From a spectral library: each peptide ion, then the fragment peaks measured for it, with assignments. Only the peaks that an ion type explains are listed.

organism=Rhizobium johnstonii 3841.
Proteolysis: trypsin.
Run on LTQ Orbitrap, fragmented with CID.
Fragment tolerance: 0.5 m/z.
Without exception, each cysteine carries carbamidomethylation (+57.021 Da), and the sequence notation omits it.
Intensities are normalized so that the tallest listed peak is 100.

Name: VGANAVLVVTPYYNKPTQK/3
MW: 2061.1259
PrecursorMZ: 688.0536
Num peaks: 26
325.13 3 b(4)-17
396.20 11 b(5)-17
397.20 1 b(5)-17 iso1
413.26 7 b(5)
473.46 2 y(4)
495.30 9 b(6)-17
496.27 2 b(6)-17 iso1
512.36 6 b(6)
570.04 10 y(9)(2+)
608.36 6 b(7)-17
609.38 1 b(7)-17 iso1
620.63 19 y(10)(2+)
625.45 3 b(7)
626.35 1 b(7) iso1
670.15 29 y(11)(2+)
719.74 44 y(12)(2+)
724.36 3 b(8)
725.53 1 b(8) iso1
776.25 100 y(13)(2+)
825.77 75 y(14)(2+)
861.31 21 y(15)(2+)
918.38 31 y(16)(2+)
953.92 21 y(17)(2+)
982.39 33 y(18)(2+)
1138.66 3 y(9)
1139.56 2 y(9) iso1
Match confidence: almost certain

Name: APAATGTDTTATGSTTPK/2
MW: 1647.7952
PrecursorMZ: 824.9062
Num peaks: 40
244.27 3 y(2)
311.21 8 b(4)
345.39 4 y(3)
394.21 6 b(5)-18
412.36 7 b(5)
469.32 3 b(6)
533.39 2 y(5)
590.39 14 y(6)
667.37 4 b(8)-18
685.42 14 b(8)
691.52 15 y(7)
692.69 4 y(7) iso1
762.43 11 y(8)
768.41 6 b(9)-18
780.43 10 y(17)-18(2+)
786.29 3 b(9)
789.37 10 y(17)(2+)
816.09 100 precursor-18(2+)
863.55 12 y(9)
869.47 5 b(10)-18
887.40 2 b(10)
958.45 6 b(11)
964.52 17 y(10)
965.60 6 y(10) iso1
1041.67 5 b(12)-18
1059.53 4 b(12)
1079.55 18 y(11)
1162.69 3 y(12)-18
1180.52 14 y(12)
1181.56 3 y(12) iso1
1219.57 9 y(13)-18
1237.53 36 y(13)
1238.65 10 y(13) iso1
1320.65 5 y(14)-18
1338.62 32 y(14)
1339.72 5 y(14) iso1
1387.60 6 b(16)-18
1409.56 7 y(15)
1410.55 3 y(15) iso1
1480.82 7 y(16)
Match confidence: almost certain

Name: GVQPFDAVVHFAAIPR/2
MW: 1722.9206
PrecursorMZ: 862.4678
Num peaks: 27
272.19 7 y(2)
385.38 5 y(3)
541.03 3 y(10)(2+)
644.33 2 b(6)
674.40 12 y(6)
715.38 2 b(7)
720.62 100 y(13)(2+)
775.87 40 b(15)(2+) or y(14)-18(2+)
796.49 3 b(8)-18
811.53 30 y(7)
814.41 5 b(8)
853.65 20 precursor-18(2+)
910.54 29 y(8)
911.73 2 y(8) iso1
913.58 6 b(9)
1009.70 11 y(9)
1050.58 11 b(10)
1080.69 21 y(10)
1195.74 8 y(11)
1197.65 7 b(11)
1268.55 7 b(12)
1339.52 10 b(13)
1342.73 3 y(12)
1439.79 30 y(13)
1440.89 6 y(13) iso1
1452.67 19 b(14)
1453.63 4 b(14) iso1
Match confidence: almost certain